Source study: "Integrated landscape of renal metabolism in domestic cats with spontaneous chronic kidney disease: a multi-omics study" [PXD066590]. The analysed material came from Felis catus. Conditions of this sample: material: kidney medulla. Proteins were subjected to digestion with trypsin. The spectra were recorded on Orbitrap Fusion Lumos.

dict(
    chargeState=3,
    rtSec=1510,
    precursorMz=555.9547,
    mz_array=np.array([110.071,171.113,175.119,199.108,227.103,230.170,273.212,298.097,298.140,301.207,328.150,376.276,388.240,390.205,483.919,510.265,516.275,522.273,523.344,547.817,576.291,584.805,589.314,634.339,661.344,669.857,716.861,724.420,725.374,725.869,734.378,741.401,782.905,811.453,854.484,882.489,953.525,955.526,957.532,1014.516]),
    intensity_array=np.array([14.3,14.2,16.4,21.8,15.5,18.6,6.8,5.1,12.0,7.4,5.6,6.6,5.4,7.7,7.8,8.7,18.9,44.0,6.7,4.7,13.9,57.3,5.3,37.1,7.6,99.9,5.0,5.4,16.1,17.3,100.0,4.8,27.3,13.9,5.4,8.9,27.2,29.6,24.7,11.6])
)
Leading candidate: TPEAVHC[+57.0215]LLEQGRR
ID confidence: 0.99
Molecular formula: C69H116N24O22S | Share of listed intensity explained: 75% | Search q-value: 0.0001 | Protein match: Fatty acid synthase (FASN, A0ABI7YDG3) | Position in protein: 583-596 | Protein's organism: Felis catus | Precursor neutral mass: 1664.842 Da | Residues the ladder does not order: C7-Q11, G12-R13
Marked peaks: imm. H 110.07; a2 171.11; y1 175.12; b2 199.11; PE internal 227.10; HC[+57.0215] internal 298.10; PEA internal 298.14; b3 328.15; y3 388.24; y8++ 516.28; y13+++ 522.27; y9-NH3++ 576.29; y9++ 584.81; y10++ 634.34; y11-NH3++ 661.34; y11++ 669.86; y12-H2O++ 725.37; y12-NH3++ 725.87; y12++ 734.38; y6-NH3 741.40; y13++ 782.91; y7-NH3 854.48; y8-NH3 1014.52